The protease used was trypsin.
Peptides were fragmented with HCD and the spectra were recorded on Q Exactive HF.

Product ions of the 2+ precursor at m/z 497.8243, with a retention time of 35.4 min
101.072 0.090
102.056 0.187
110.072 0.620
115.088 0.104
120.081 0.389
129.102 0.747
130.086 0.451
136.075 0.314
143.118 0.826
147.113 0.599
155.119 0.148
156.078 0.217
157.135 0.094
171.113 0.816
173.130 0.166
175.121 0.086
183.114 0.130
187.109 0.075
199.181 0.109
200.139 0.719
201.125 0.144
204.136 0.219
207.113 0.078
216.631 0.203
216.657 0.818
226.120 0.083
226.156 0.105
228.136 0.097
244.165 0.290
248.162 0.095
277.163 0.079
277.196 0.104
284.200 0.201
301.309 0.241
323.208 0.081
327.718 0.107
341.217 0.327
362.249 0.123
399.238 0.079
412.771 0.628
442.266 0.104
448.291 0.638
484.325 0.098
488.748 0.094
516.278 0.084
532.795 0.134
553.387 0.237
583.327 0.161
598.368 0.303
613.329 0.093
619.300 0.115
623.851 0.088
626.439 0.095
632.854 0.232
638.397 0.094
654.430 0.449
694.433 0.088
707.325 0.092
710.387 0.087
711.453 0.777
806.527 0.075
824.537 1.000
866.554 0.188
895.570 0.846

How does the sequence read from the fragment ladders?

A neutral mass of 993.634 Da follows from the precursor at m/z 497.8243 with charge 2+.

y fragments, read from the C-terminus, starting with one water and one proton (19.018):
y1 147.113: +128.095 = K
y2 244.165: +97.052 = P
y3 341.217: +97.052 = P
y4 442.266: +101.049 = T
y5 598.368: +156.102 = R
y6 711.453: +113.085 = L/I
y7 824.537: +113.084 = L/I
y8 895.570: +71.033 = A
From the final y ion to the full peptide (MH+): 99.07 = V

Stepping through the b ions from the N-terminus, beginning from a proton (1.007):
b2 171.113: +170.106 = a gap, perhaps A + V, or G + L/I
b3 284.200: +113.087 = L/I
b5 553.387: +269.187 = a gap, perhaps L/I + R
b6 654.430: +101.043 = T
Step from the last b ion to MH+ less water: 322.20 = a gap (residues unknown)

Matched to VAIIRTPPK, 993.634 Da calc. Telling L from I takes more than these masses.

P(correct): 0.99
Fragment assignments:
129.102	y1-H2O
130.086	y1-NH3
143.118	a2
147.113	y1
171.113	b2
226.156	y2-H2O
244.165	y2
277.196	b5++
284.200	b3
323.208	y3-H2O
327.718	b6++
341.217	y3
412.771	y7++
442.266	y4
448.291	y8++
484.325	int. IIRT
553.387	b5
598.368	y5
626.439	a6
654.430	b6
694.433	y6-NH3
711.453	y6
806.527	y7-H2O
824.537	y7
895.570	y8